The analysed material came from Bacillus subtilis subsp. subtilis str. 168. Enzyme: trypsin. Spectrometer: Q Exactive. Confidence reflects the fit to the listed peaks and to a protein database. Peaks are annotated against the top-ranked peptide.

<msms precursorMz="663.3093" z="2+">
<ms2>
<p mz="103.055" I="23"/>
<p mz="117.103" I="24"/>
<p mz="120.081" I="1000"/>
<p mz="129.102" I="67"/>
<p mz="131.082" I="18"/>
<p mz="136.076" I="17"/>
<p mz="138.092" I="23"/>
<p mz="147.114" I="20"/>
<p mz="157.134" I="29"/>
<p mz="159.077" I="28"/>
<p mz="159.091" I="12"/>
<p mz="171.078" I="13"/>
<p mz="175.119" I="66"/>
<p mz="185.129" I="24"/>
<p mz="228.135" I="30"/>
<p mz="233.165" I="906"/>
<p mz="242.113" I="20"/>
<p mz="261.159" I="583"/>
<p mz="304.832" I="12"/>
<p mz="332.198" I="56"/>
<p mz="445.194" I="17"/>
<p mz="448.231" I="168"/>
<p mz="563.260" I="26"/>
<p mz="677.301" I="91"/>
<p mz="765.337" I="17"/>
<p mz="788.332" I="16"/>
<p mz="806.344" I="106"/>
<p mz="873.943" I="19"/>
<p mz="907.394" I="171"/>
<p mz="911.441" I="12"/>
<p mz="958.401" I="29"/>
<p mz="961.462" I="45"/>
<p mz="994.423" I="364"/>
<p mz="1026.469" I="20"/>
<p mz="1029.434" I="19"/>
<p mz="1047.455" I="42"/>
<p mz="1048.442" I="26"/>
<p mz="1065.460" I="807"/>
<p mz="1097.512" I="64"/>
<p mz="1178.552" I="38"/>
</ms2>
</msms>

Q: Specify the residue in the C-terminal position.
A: Arginine, symbol R.

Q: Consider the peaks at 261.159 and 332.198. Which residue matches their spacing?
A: gap=71.039; residue=alanine (A); residue mass=71.037

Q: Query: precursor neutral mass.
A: The calculation (m/z − 1.00728) × 2 returns 1324.604 Da.

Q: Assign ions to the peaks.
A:
ion	m/z
y1	175.12
y3	448.23
y4	563.26
y5	677.30
y6	806.34
y7	907.39
y8	994.42
y9	1065.46
y10	1178.55
b2	261.16
b3	332.20
y6-H2O	788.33
y7-H2O++	445.19
y9-NH3	1048.44
a2	233.17
int AS-CO	131.08
int LA-CO	157.13
int AS	159.08
int LA	185.13
Imm-F	120.08
Imm-W	159.09

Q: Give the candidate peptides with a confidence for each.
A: {"FLASTENDWSR": 0.99}

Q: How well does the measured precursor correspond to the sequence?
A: theoretical_mz=663.3097; error=-0.6 ppm.